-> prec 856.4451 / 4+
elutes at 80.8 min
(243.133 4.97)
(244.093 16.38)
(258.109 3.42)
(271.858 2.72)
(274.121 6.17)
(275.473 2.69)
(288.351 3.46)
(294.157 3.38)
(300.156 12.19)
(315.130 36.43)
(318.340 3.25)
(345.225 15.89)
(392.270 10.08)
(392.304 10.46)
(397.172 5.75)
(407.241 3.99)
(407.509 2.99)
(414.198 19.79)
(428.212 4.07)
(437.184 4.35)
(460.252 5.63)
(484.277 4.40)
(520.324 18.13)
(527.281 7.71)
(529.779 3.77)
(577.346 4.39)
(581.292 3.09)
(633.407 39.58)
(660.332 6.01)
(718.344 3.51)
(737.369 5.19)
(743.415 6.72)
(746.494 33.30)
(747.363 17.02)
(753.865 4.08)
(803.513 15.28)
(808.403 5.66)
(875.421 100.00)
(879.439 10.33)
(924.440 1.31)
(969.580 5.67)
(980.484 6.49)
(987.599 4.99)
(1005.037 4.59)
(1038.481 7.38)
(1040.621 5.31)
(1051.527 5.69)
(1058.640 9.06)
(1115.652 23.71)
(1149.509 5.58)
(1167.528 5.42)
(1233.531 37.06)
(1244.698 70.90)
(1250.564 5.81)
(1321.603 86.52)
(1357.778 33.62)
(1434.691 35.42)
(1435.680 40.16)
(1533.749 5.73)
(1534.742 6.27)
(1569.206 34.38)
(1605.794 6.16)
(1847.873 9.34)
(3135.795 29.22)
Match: unknown
Precursor neutral mass: 3421.751 Da

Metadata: Taxon: Schistosoma mansoni. Experimental condition: material: esophageal fragment; time: adult, 45 days after mouse infection. The peptides come from proteins digested with trypsin.